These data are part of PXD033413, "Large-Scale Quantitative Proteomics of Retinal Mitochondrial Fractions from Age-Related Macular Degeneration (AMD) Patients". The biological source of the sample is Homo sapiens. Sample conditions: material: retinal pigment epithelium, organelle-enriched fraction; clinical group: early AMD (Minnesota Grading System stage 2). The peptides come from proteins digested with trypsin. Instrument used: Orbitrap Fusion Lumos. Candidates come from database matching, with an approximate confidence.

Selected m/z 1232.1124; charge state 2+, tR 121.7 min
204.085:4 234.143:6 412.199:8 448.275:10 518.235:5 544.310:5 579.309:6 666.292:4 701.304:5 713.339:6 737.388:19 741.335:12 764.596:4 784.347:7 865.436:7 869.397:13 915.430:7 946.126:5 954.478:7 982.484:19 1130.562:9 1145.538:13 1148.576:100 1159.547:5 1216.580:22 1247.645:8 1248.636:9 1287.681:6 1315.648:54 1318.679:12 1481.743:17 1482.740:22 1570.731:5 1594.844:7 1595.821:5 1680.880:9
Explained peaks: 234.143 (y2), 448.275 (y4), 579.309 (y5), 737.388 (y7), 865.436 (y8), 1148.576 (y10), 1247.645 (y11), 1318.679 (y12), 1481.743 (y13), 1594.844 (y14), 741.335 (b6), 869.397 (b7), 982.484 (b8), 1145.538 (b9), 1216.580 (b10), 1315.648 (b11), 1130.562 (y10-H2O), 1159.547 (y20-NH3²⁺), 713.339 (a6), 412.199 (PWQ internal), 701.304 (PWQGTM internal), 1482.740 (y13+i)
Peptide candidates:
1. KAFC[Carbamidomethyl]SFQIYAVPWQGTMTLSK (99%)
Mods: carbamidomethylation on C4; Elemental formula: C114H171N27O30S2; Monoisotopic mass: 2462.2127 Da; Mass error: -1.0 ppm; Backbone bonds with an ion: 11 of 20; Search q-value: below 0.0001; Protein: Cystatin-C (CST3, P01034); Protein's organism: Homo sapiens; Residues the ladder does not order: K1-F6, P12-W13, G15-T16, T18-L19, S20-K21